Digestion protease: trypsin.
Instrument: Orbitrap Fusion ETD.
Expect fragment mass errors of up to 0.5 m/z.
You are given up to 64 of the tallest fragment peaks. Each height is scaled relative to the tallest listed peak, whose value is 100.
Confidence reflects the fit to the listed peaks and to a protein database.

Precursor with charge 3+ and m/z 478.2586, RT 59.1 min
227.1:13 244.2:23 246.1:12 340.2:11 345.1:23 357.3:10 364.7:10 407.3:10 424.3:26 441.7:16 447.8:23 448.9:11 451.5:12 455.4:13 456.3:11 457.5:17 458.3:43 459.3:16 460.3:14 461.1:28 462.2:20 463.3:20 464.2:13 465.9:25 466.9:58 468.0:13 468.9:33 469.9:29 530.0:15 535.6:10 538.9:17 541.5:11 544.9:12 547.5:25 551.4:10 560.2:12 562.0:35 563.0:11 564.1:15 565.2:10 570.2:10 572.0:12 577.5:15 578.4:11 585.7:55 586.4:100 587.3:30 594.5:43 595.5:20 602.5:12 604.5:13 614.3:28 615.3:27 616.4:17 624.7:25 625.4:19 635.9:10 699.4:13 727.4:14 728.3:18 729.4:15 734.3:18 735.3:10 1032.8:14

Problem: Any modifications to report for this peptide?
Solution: No.

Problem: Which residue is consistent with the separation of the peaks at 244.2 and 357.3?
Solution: Peak-to-peak difference 113.1; matches leucine or isoleucine (L/I), residue mass 113.1.

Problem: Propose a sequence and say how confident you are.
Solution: NMVQFNLQTLPK - confident

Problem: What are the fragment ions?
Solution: 227.1 is y2-NH3, 244.2 is y2, 246.1 is b2, 340.2 is y3-NH3, 345.1 is b3, 357.3 is y3, 407.3 is y7++, 424.3 is b7++, 458.3 is y4, 459.3 is y4 13C, 538.9 is b9++, 544.9 is y9++, 586.4 is y5, 587.3 is y5 13C, 594.5 is y10++, 699.4 is y6, 734.3 is b6, 735.3 is b6 13C

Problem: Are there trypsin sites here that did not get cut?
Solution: Count: 0.

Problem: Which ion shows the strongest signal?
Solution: The peak at m/z 586.4 is the ion y5, which here means the last 5 residues (QTLPK), charge 1+.

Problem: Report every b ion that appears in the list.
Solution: b2, b3, b6, b7 and b9.

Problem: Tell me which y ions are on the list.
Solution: y2, y3, y4, y5, y6, y7, y9 and y10.